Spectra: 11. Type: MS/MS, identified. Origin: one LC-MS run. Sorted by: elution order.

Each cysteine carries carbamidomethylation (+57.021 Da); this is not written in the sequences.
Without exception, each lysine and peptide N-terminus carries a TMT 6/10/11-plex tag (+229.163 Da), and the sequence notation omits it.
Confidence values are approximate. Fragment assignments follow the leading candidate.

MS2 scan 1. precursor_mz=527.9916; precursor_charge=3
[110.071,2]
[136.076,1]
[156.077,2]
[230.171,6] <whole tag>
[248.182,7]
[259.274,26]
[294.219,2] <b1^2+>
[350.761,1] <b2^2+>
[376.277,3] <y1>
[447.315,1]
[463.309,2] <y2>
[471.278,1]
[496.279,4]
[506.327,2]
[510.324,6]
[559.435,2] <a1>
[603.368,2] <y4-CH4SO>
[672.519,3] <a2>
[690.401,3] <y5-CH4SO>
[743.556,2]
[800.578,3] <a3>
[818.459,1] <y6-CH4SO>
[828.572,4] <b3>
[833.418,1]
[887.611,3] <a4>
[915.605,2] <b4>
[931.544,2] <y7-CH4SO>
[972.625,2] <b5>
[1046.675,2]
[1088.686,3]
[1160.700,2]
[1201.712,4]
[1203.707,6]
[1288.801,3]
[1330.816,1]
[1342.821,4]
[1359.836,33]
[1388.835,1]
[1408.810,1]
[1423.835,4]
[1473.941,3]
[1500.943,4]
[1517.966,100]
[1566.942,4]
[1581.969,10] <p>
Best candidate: KLQSGM[Oxidation]SK
P(correct): 90%
Mods: oxidation on M6
Precursor error: +0.1 ppm
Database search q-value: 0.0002
From protein: Oxygen-independent coproporphyrinogen-III oxidase-like protein HemZ (hemZ, Q796V8)
Position in protein: 122-129

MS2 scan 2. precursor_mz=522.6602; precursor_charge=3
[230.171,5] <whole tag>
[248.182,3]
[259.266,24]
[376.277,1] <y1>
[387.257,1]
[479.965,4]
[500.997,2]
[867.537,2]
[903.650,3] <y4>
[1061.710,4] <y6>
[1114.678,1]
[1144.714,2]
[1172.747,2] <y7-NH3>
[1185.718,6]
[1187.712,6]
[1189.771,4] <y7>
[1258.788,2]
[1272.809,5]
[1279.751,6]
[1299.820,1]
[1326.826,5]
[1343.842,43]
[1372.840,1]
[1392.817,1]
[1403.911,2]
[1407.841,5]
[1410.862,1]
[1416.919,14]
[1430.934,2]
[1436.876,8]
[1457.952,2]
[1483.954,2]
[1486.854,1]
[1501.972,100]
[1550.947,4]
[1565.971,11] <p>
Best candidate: M[Oxidation]QGTLGKK
P(correct): 90%
Mods: oxidation on M1
Precursor error: +0.5 ppm
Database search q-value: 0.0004
From protein: Uncharacterized protein YxaI (yxaI, P42108)
Position in protein: 84-91

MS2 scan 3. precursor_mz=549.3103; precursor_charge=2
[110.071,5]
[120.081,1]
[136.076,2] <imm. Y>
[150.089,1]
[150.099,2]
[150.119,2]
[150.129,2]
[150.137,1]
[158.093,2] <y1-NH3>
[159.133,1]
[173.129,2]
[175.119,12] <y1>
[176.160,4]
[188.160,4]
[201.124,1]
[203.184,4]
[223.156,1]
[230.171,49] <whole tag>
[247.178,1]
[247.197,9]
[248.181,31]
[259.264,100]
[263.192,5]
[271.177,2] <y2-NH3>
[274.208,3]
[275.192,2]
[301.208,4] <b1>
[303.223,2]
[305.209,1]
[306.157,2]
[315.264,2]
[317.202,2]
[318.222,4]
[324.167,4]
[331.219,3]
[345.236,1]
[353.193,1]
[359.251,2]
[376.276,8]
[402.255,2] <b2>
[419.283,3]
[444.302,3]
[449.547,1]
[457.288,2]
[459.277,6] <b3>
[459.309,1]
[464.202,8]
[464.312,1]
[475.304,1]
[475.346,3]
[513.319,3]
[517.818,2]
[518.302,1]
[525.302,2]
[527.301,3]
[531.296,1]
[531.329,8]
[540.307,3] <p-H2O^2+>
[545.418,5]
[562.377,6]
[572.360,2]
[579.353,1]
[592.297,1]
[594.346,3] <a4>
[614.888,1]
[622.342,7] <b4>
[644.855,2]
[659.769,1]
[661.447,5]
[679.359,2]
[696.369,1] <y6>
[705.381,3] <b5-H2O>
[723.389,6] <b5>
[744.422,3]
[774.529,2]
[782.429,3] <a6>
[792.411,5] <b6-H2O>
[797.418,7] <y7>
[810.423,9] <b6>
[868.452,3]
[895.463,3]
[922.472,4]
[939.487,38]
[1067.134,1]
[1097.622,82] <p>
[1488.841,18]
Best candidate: ATGYTSIR
P(correct): 90%
Mods: only the fixed ones
Precursor error: -1.7 ppm
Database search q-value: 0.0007
From protein: General stress protein 18 (yfkM, P80876)
Position in protein: 121-128

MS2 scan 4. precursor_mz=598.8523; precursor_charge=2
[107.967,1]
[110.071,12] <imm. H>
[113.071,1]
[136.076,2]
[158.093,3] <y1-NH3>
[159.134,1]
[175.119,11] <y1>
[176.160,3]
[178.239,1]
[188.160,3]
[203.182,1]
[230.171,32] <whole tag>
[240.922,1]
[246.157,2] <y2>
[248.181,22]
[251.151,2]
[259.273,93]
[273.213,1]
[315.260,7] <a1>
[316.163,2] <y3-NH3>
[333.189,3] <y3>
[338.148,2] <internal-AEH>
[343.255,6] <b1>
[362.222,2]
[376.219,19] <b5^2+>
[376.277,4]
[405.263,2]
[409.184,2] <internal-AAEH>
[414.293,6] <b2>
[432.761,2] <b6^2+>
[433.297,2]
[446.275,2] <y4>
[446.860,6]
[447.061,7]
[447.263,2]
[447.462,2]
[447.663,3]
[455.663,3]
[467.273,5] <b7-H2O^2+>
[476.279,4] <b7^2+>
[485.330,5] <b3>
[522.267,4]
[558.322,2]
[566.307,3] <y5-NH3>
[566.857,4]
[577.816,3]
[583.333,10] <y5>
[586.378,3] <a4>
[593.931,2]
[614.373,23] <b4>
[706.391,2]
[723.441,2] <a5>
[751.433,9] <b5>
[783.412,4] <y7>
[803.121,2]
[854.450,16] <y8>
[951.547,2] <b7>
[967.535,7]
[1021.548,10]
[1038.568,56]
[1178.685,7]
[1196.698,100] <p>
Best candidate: LAAEHLSAR
P(correct): 99%
Mods: only the fixed ones
Precursor error: +2.0 ppm
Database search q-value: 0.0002
From protein: Probable phosphate butyryltransferase (yqiS, P54530)
Position in protein: 34-42

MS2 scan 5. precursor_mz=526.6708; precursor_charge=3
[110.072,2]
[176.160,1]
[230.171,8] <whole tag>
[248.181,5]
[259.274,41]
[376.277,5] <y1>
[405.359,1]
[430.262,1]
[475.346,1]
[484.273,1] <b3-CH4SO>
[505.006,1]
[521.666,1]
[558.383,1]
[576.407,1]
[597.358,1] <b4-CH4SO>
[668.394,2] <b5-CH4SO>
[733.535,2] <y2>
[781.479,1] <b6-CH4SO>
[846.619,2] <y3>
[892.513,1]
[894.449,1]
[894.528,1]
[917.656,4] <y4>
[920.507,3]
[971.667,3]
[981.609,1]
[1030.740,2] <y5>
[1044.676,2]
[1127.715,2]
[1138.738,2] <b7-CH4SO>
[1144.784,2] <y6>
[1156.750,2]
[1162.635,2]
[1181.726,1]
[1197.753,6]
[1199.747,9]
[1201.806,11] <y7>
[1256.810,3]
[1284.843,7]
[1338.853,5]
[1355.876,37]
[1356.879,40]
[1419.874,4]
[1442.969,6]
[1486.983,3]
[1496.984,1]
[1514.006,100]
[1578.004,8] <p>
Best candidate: M[Oxidation]GNLAIKK
P(correct): 90%
Mods: oxidation on M1
Precursor error: -2.4 ppm
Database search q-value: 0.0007
From protein: Acetyl-coenzyme A synthetase (acsA, P39062)
Position in protein: 403-410

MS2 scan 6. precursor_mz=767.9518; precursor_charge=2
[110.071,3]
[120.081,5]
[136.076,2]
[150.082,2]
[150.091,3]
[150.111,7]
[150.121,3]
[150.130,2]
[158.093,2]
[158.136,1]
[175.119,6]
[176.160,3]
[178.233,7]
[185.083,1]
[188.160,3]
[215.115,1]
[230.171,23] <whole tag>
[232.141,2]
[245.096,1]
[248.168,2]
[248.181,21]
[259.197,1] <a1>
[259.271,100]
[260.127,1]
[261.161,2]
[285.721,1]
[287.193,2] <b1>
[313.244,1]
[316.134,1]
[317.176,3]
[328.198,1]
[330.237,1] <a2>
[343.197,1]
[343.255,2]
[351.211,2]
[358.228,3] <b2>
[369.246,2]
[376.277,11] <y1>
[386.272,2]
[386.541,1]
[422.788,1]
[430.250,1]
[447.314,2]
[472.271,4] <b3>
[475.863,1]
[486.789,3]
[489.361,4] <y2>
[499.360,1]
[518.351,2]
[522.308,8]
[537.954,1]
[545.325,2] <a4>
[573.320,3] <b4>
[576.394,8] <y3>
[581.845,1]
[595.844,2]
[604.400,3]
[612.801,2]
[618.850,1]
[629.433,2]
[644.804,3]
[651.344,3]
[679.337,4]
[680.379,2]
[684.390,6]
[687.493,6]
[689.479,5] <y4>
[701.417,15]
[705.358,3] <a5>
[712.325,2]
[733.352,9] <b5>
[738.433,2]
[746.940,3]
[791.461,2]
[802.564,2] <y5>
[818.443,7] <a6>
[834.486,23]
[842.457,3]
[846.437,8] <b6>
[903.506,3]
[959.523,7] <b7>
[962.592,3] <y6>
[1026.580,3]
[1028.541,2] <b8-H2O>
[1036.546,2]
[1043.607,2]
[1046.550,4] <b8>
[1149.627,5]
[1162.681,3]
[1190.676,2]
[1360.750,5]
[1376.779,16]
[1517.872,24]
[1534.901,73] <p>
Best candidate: GANTCIISLK
P(correct): 90%
Mods: only the fixed ones
Precursor error: -4.2 ppm
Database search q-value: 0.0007
From protein: Glutamine--fructose-6-phosphate aminotransferase [isomerizing] (glmS, P0CI73)
Position in protein: 536-545

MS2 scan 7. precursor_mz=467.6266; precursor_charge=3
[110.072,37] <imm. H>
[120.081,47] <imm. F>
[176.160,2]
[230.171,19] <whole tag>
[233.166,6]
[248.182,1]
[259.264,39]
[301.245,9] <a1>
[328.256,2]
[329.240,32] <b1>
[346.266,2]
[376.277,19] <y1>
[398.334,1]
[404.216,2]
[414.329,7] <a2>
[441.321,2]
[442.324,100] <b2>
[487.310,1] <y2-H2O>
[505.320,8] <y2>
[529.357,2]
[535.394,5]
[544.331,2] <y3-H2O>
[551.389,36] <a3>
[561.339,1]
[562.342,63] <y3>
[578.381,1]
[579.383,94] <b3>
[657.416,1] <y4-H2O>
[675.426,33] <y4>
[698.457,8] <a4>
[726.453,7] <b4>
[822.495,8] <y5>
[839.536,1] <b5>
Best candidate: VLHFLGEK
P(correct): 99%
Mods: only the fixed ones
Precursor error: -1.0 ppm
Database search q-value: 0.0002
From protein: Sporulenol synthase (sqhC, Q796C3)
Position in protein: 448-455

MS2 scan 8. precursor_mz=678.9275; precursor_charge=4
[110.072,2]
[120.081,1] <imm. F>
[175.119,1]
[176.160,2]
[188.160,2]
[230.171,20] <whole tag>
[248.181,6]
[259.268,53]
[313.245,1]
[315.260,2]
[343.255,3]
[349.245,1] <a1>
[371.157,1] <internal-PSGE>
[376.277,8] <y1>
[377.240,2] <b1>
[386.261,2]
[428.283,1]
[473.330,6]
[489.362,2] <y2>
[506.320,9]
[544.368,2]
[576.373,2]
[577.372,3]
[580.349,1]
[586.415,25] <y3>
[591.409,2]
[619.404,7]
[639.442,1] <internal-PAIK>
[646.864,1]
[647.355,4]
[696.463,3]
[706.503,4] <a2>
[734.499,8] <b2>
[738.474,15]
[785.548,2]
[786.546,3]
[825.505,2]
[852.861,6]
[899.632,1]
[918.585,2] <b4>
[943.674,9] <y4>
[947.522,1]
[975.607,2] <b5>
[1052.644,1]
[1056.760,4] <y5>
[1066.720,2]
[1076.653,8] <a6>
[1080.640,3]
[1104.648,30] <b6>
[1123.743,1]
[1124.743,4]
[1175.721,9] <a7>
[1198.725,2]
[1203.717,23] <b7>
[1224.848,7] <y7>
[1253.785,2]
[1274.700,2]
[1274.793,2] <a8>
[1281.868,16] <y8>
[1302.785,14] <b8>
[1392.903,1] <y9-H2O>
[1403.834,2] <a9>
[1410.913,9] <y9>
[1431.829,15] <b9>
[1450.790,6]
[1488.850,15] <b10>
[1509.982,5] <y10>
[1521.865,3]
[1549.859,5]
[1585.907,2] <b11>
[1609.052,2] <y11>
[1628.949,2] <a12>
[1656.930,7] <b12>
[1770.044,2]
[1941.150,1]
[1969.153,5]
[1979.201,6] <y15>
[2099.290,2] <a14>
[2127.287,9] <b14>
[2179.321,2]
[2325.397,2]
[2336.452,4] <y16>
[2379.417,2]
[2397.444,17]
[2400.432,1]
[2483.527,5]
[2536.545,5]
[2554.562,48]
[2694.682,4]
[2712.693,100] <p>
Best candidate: FKPSGEVVEGPAIKPLK
P(correct): 99%
Mods: only the fixed ones
Precursor error: +1.8 ppm
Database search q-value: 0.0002
From protein: Putative Rieske 2Fe-2S iron-sulfur protein YhfW (yhfW, O07622)
Position in protein: 488-504

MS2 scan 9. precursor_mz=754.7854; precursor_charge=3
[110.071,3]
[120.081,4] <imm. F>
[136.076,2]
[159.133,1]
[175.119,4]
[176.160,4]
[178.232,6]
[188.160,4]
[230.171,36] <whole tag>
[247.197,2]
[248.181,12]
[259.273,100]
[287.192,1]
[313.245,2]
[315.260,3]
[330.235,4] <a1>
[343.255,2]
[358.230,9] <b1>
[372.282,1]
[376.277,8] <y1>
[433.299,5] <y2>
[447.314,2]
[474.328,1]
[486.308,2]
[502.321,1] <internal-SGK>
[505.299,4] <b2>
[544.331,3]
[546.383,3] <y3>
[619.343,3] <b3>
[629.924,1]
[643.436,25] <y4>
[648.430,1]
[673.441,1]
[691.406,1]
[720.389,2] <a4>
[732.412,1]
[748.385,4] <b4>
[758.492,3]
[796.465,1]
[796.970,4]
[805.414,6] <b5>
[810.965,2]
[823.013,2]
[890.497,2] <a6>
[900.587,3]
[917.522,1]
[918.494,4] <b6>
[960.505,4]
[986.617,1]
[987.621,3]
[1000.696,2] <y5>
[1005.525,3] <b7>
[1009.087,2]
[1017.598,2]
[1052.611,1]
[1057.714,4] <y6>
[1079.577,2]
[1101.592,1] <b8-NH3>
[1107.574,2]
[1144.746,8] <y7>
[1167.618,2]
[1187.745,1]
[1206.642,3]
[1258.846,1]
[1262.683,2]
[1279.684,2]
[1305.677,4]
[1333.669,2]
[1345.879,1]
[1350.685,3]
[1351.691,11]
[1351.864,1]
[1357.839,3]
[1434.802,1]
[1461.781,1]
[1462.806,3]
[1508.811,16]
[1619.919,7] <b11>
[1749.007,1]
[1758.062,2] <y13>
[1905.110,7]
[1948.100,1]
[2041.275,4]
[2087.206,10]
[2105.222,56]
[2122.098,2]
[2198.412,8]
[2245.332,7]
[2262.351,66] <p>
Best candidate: QFNEGLSLSGKPLGK
P(correct): 99%
Mods: only the fixed ones
Precursor error: -0.4 ppm
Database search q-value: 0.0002
From protein: Bifunctional homocysteine S-methyltransferase/5,10-methylenetetrahydrofolate reductase (yitJ, O06745)
Position in protein: 441-455

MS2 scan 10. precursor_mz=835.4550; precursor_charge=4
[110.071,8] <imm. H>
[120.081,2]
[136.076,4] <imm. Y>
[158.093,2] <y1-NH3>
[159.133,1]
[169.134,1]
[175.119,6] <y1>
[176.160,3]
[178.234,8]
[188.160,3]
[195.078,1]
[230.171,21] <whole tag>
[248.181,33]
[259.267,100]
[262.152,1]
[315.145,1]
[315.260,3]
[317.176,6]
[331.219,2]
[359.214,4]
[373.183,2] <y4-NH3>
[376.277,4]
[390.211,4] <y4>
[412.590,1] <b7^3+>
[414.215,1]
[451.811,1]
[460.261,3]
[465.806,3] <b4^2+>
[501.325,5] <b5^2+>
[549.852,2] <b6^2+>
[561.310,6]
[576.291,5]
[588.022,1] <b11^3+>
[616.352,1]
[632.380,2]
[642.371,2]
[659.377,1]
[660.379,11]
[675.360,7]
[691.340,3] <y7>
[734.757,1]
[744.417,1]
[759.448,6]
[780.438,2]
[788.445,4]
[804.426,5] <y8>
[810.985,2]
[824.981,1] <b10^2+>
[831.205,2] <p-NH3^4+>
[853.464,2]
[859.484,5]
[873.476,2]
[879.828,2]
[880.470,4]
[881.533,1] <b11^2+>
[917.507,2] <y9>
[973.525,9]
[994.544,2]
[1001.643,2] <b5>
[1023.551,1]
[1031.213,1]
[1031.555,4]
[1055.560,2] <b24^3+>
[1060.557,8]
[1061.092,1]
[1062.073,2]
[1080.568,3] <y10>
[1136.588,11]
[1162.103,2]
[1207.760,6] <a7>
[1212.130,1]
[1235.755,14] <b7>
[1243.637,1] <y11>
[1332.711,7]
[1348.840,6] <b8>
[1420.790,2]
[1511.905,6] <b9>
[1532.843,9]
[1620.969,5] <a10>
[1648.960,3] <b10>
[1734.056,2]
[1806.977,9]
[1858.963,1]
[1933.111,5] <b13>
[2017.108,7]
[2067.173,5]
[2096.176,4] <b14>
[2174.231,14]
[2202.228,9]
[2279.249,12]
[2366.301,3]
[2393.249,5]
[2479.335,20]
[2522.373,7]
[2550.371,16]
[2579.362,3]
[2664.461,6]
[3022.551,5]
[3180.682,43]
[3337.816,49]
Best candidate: KLTEAPHLYHIGNYYYLLTAEGGTR
P(correct): 99%
Mods: only the fixed ones
Precursor error: +1.3 ppm
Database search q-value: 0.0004
From protein: Beta-xylosidase (xynB, P94489)
Position in protein: 183-207

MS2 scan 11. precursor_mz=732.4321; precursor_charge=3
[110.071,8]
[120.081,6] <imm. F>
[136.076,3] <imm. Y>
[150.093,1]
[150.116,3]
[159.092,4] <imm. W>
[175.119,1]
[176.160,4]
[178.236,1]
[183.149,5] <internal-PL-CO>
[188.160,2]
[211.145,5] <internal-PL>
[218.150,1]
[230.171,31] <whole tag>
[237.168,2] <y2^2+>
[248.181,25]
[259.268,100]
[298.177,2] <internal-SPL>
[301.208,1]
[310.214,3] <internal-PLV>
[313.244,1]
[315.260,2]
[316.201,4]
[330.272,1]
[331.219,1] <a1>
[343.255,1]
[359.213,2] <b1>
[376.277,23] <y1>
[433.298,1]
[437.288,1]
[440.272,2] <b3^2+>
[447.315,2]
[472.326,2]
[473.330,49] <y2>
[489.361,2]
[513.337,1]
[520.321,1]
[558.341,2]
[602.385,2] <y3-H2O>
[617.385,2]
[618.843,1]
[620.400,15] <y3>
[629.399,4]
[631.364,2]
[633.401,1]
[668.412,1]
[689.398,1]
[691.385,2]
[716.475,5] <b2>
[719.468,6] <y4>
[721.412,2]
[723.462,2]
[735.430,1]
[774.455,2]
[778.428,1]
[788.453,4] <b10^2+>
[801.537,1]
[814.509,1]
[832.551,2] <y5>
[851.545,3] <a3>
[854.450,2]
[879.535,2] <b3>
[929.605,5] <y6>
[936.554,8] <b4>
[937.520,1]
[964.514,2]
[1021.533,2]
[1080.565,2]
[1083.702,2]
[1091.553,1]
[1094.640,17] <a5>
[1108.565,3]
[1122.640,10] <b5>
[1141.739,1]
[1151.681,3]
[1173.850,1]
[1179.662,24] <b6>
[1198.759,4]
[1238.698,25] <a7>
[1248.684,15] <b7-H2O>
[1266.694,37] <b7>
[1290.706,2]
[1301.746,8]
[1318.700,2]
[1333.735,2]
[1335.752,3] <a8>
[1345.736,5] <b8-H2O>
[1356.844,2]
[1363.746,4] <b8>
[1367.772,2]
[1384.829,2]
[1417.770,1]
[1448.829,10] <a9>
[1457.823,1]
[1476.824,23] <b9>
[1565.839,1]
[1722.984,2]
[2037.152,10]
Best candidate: EKYGWGSPLVFPK
P(correct): 99%
Mods: only the fixed ones
Precursor error: -0.6 ppm
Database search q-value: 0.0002
From protein: Probable NADH-dependent butanol dehydrogenase 1 (yugJ, O05239)
Position in protein: 159-171

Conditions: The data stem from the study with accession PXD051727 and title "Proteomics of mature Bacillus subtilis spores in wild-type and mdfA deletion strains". The sample was taken from Bacillus subtilis PY79. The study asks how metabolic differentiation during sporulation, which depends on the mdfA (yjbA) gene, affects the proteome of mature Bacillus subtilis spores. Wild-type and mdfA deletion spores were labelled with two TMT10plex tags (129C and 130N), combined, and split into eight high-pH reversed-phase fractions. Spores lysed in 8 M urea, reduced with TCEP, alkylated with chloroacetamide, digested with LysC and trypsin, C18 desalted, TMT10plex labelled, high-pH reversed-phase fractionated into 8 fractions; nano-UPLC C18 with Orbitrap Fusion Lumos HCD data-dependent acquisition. The sample: strain: PY79; material: mature spores; extract: high pH reversed-phase peptide fraction; fraction: 7. The digesting enzyme was trypsin.